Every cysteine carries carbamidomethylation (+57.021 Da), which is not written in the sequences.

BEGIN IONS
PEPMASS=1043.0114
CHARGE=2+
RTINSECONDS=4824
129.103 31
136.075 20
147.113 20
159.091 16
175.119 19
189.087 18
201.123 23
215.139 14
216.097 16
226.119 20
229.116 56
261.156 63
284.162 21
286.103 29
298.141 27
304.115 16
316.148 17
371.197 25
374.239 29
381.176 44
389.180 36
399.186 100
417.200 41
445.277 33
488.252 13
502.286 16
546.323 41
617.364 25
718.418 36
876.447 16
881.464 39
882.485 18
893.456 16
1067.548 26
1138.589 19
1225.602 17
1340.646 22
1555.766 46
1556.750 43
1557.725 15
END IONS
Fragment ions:
y1 +K: 147.11
y2 +N: 261.16
y3 +I: 374.24
y4 +A: 445.28
y5 +T: 546.32
y6 +A: 617.36
y7 +T: 718.42
y8 +Y: 881.46
y9 +W: 1067.55
y10 +A: 1138.59
y11 +S: 1225.60
y12 +D: 1340.65
y14 +SQ: 1555.77
b2 +ID: 229.12
b3 +S: 316.15
b4 +T: 417.20
y1-H2O: 129.10
y16-H2O²⁺: 876.45
b3-H2O: 298.14
b4-H2O: 399.19
a2: 201.12
internal-ST: 189.09
internal-TI: 215.14
internal-SQ: 216.10
internal-DST-H2O: 286.10
internal-DST: 304.12
Imm-Y: 136.08
Imm-W: 159.09
Putative IDs:
1. IDSTISQDSAWYTATAINK (confidence 0.99)
Modified residues: none; Molecular formula: C91H141N23O33; Monoisotopic mass: 2084.0062 Da; Precursor error: +1.0 ppm; Intensity explained: 75%; Bonds covered: 16 of 18; From protein: Titin (Ttn, A0A8I5ZUN3); Protein positions: 1128-1146; Taxon: Rattus norvegicus; Measured neutral mass: 2084.008 Da; Order not shown by the fragments: I1-D2, S6-Q7

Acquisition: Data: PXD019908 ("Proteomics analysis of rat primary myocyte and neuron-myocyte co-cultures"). organism=Rattus norvegicus. Cell lysates run briefly into SDS-PAGE, in-gel reduction, alkylation and trypsin digestion; nanoLC on 50 cm C18 column with 2 h gradient, Q Exactive label-free DDA. Sample conditions: material: neonatal cardiomyocyte and sympathetic neuron co-culture cells; treatment: co-culture with sympathetic stellate neurons. The protease used was trypsin. Recorded on Q Exactive.